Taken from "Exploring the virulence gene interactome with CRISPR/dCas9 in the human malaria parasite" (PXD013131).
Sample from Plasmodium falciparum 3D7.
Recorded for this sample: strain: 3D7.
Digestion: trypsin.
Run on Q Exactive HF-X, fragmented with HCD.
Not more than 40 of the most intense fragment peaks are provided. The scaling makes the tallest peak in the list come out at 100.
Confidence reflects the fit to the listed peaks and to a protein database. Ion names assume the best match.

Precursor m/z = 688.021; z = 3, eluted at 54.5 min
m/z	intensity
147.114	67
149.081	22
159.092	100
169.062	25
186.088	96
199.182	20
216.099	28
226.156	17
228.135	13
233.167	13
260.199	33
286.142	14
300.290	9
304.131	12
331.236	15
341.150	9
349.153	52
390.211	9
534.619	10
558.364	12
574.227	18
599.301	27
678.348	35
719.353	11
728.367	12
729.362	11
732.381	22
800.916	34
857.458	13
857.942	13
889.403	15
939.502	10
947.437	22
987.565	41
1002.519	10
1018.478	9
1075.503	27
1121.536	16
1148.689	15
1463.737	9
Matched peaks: 147.114 is y1 +K; 260.199 is y2 +L; 331.236 is y3 +A; 558.364 is y5 +NL; 987.565 is y8 +WDK; 732.381 is y12++; 800.916 is y13++ +H; 857.458 is y14++ +L; 186.088 is b2 +AN; 349.153 is b3 +Y; 599.301 is b5 +LH; 947.437 is b8 +SNF; 1075.503 is b9 +Q; 169.062 is b2-NH3; 228.135 is internal NL; 159.092 is Imm-W
Candidate sequences:
1. ANYLHSNFQWDKNLALK 99%
Modifications: none
Chemical formula: C95H140N26O26
Calculated mass: 2061.0432 Da
Matched intensity: 64%
Backbone bonds with an ion: 10 of 16
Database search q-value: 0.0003
Species: Plasmodium falciparum
Precursor neutral mass: 2061.041 Da